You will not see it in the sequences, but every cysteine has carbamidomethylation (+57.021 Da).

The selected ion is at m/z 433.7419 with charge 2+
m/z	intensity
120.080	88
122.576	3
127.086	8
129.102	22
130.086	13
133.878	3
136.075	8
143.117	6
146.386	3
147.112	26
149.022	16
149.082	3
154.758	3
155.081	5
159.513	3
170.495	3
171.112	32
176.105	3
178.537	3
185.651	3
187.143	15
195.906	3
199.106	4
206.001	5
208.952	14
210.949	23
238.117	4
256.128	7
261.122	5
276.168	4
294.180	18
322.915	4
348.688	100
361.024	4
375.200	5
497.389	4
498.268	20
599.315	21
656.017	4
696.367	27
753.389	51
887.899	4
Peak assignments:
120.080,imm F
127.086,int GP-CO
129.102,y1-H2O
130.086,y1-NH3
143.117,a2
147.112,y1
155.081,int GP
171.112,b2
199.106,int PT
238.117,int GPT-H2O
256.128,int GPT
276.168,y2-H2O
294.180,y2
348.688,y6^2
498.268,y4
599.315,y5
696.367,y6
753.389,y7
Assignment: LGPTGFFK
Match confidence: firm, 99%
Modified residues: none; Elemental formula: C43H63N9O10; Monoisotopic mass: 865.4698 Da; Precursor error: -0.6 ppm; Explained intensity: 76%; Cleavages seen: 6 of 7; Protein's organism: Brugia malayi; Neutral mass: 865.469 Da; Stretches of unproven order: G5-F6

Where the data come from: The material is from Brugia malayi. Experimental condition: material: whole worms; time: adult female; treatment: PNGase F deglycosylation in 18O water; extract: total tryptic peptides (no enrichment). Protein digestion was performed with trypsin. The measurements used Q Exactive as the mass spectrometer and HCD for fragmentation.